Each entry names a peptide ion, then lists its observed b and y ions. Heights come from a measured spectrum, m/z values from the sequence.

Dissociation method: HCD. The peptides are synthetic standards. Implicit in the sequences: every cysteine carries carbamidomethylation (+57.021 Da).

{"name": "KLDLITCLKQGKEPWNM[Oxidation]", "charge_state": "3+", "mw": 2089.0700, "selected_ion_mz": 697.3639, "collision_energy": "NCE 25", "ions": [[924.953, 100, "y15^2"], [981.495, 97, "y16^2"], [166.053, 78, "y1"], [563.228, 57, "y4"], [963.019, 48, "b16^2"], [280.096, 46, "y2"], [957.544, 46, "b8"], [764.432, 40, "b13^2"], [877.387, 38, "y7"], [905.998, 32, "b15^2"], [867.439, 30, "y14^2"], [1005.446, 30, "y8"], [607.352, 29, "b10^2"], [242.186, 27, "b2"], [810.897, 27, "y13^2"], [754.355, 24, "y12^2"], [583.381, 19, "b5"], [357.213, 16, "b3"], [567.274, 16, "y9^2"], [844.460, 14, "b7"], [1085.639, 14, "b9"], [470.297, 13, "b4"], [684.429, 13, "b6"], [699.911, 11, "b12^2"], [703.831, 11, "y11^2"], [543.323, 8, "b9^2"], [635.863, 8, "b11^2"], [1133.541, 8, "y9"], [466.175, 6, "y3"], [503.227, 6, "y8^2"]]}

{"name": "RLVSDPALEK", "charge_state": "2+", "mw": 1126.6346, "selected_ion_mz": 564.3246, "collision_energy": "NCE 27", "ions": [[571.320, 100, "b5"], [557.329, 81, "y5"], [739.410, 17, "b7"], [852.494, 17, "b8"], [981.536, 15, "b9"], [276.155, 12, "y2"], [147.113, 11, "y1"], [389.239, 5, "y3"], [334.690, 3, "b6^2"], [370.208, 2, "b7^2"], [426.751, 2, "b8^2"], [668.373, 1, "b6"]]}

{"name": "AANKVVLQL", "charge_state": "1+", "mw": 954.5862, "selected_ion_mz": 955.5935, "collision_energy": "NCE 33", "ions": [[484.288, 100, "b5"], [583.356, 56, "b6"], [385.219, 43, "b4"], [696.440, 23, "b7"], [257.124, 19, "b3"], [143.081, 6, "b2"], [824.499, 5, "b8"]]}

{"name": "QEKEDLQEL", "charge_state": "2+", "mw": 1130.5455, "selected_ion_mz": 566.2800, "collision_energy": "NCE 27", "ions": [[743.357, 100, "b6"], [132.102, 91, "y1"], [871.416, 76, "b7"], [500.733, 65, "b8^2"], [261.145, 62, "y2"], [258.108, 50, "b2"], [436.211, 47, "b7^2"], [372.182, 26, "b6^2"], [630.273, 26, "b5"], [1000.458, 26, "b8"], [389.203, 21, "y3"], [515.246, 9, "b4"]]}

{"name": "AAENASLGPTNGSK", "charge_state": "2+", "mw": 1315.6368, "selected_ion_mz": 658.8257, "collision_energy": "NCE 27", "ions": [[660.331, 100, "y7"], [860.447, 67, "y9"], [773.415, 36, "y8"], [603.310, 26, "y6"], [931.484, 22, "y10"], [1045.527, 20, "y11"], [457.204, 19, "b5"], [143.081, 14, "b2"], [386.167, 11, "b4"], [272.124, 9, "b3"], [291.166, 6, "y3"], [405.209, 5, "y4"], [544.236, 5, "b6"], [657.320, 5, "b7"], [587.789, 4, "y12^2"], [1174.570, 4, "y12"], [714.342, 3, "b8"], [147.113, 2, "y1"], [523.267, 2, "y11^2"], [234.145, 1, "y2"], [506.257, 1, "y5"]]}

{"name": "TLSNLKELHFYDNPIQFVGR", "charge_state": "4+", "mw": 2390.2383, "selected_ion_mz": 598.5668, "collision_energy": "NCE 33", "ions": [[606.336, 100, "y5"], [788.394, 64, "b13^2"], [478.277, 26, "y4"], [731.372, 22, "b12^2"], [215.139, 11, "b2"], [518.793, 7, "b9^2"], [232.140, 6, "y2"], [331.209, 6, "y3"], [592.327, 6, "b10^2"], [175.119, 5, "y1"], [673.859, 4, "b11^2"], [1036.579, 4, "b9"], [529.298, 3, "b5"], [719.420, 3, "y6"], [899.520, 3, "b8"], [416.214, 2, "b4"], [786.436, 2, "b7"], [836.920, 2, "b14^2"], [1183.647, 2, "b10"], [302.171, 1, "b3"]]}

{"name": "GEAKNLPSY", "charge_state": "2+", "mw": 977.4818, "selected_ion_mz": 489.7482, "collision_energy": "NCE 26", "ions": [[613.330, 100, "b6"], [366.166, 94, "y3"], [182.081, 69, "y1"], [792.425, 43, "y7"], [187.071, 42, "b2"], [797.415, 38, "b8"], [269.113, 23, "y2"], [355.695, 17, "b7^2"], [721.388, 12, "y6"], [399.211, 9, "b8^2"], [710.383, 9, "b7"], [258.108, 6, "b3"], [500.246, 6, "b5"], [386.203, 4, "b4"], [479.250, 4, "y4"], [307.169, 3, "b6^2"], [396.716, 2, "y7^2"], [461.237, 1, "y8^2"]]}

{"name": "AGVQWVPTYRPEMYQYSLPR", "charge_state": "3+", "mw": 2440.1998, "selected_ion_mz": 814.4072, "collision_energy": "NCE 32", "ions": [[900.941, 100, "y14^2"], [1043.514, 33, "y16^2"], [950.475, 31, "y15^2"], [228.134, 12, "b3"], [542.272, 7, "b5"], [1107.544, 7, "y17^2"], [356.193, 6, "b4"], [1283.609, 5, "y10"], [175.119, 4, "y1"], [641.341, 3, "b6"], [272.172, 1, "y2"], [635.351, 1, "y5"], [801.890, 1, "y12^2"]]}

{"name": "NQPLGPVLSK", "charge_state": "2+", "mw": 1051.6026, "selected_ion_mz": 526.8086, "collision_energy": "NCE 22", "ions": [[810.508, 100, "y8"], [243.109, 68, "b2"], [405.758, 17, "y8^2"], [600.372, 7, "y6"], [713.456, 3, "y7"], [234.145, 2, "y2"], [543.350, 2, "y5"], [340.162, 1, "b3"], [453.246, 1, "b4"], [469.787, 1, "y9^2"]]}

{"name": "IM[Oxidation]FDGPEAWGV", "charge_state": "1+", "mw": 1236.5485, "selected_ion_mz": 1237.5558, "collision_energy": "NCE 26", "ions": [[1063.455, 100, "b9"], [877.376, 83, "b8"], [715.341, 35, "y7"], [658.320, 30, "y6"], [806.339, 28, "b7"], [977.436, 28, "y9"], [1120.477, 21, "b10"], [523.222, 13, "b4"], [830.368, 11, "y8"], [580.244, 8, "b5"], [261.127, 7, "b2"], [361.187, 5, "y3"], [408.195, 4, "b3"], [432.224, 3, "y4"], [1124.472, 3, "y10"]]}

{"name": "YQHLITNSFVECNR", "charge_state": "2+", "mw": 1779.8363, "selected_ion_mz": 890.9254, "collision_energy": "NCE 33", "ions": [[429.188, 100, "b3"], [1239.579, 82, "y10"], [1126.495, 81, "y9"], [1352.663, 44, "y11"], [542.272, 37, "b4"], [745.364, 27, "y12^2"], [1025.447, 25, "y8"], [911.404, 18, "y7"], [449.193, 16, "y3"], [655.356, 15, "b5"], [1489.722, 14, "y12"], [578.235, 13, "y4"], [677.304, 9, "y5"], [824.372, 9, "y6"], [175.119, 8, "y1"], [292.129, 8, "b2"], [289.162, 4, "y2"], [479.243, 2, "b8^2"], [756.404, 2, "b6"], [809.394, 2, "y13^2"], [1104.547, 1, "b9"]]}

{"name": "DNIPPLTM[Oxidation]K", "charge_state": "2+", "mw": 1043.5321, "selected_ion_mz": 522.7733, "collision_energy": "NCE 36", "ions": [[230.077, 100, "b2"], [702.385, 66, "y6"], [605.333, 19, "y5"], [351.696, 12, "y6^2"], [395.196, 6, "y3"], [147.113, 3, "y1"], [303.170, 3, "y5^2"], [343.161, 3, "b3"], [294.148, 2, "y2"], [508.280, 2, "y4"]]}

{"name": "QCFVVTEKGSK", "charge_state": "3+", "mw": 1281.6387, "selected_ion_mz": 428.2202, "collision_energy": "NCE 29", "ions": [[649.352, 100, "y6"], [748.420, 64, "y7"], [374.714, 35, "y7^2"], [419.261, 28, "y4"], [325.179, 27, "y6^2"], [291.166, 26, "y3"], [548.304, 25, "y5"], [497.782, 17, "y9^2"], [424.248, 16, "y8^2"], [147.113, 9, "y1"], [847.488, 9, "y8"], [436.165, 8, "b3"], [535.233, 8, "b4"], [289.096, 6, "b2"], [568.774, 5, "b10^2"], [234.145, 3, "y2"], [210.134, 1, "y4^2"], [577.797, 1, "y10^2"]]}

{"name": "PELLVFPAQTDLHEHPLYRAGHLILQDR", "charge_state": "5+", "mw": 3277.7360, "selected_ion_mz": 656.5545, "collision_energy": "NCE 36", "ions": [[340.187, 100, "b3"], [776.441, 100, "y13^2"], [227.103, 77, "b2"], [844.971, 62, "y14^2"], [175.119, 60, "y1"], [453.271, 55, "b4"], [909.492, 40, "y15^2"], [552.339, 35, "b5"], [699.408, 26, "b6"], [978.022, 25, "y16^2"], [531.289, 22, "y4"], [828.435, 22, "y21^3"], [644.373, 17, "y5"], [652.350, 15, "y16^3"], [762.070, 12, "y19^3"], [1034.564, 11, "y17^2"], [1035.549, 11, "b27^3"], [728.387, 9, "y18^3"], [1092.077, 9, "y18^2"], [1142.601, 9, "y19^2"], [727.915, 8, "y12^2"], [757.457, 8, "y6"], [860.786, 8, "y22^3"], [1022.574, 8, "y9"], [418.204, 6, "y3"], [690.045, 6, "y17^3"], [969.510, 6, "b17^2"], [290.146, 5, "y2"], [589.841, 5, "y10^2"], [804.756, 5, "y20^3"], [951.537, 5, "y8"], [266.148, 3, "y4^2"], [517.963, 3, "y13^3"], [864.441, 3, "b15^2"], [894.516, 3, "y7"], [912.968, 3, "b16^2"], [731.390, 2, "b13^2"], [753.064, 2, "b19^3"], [1324.715, 2, "b12"]]}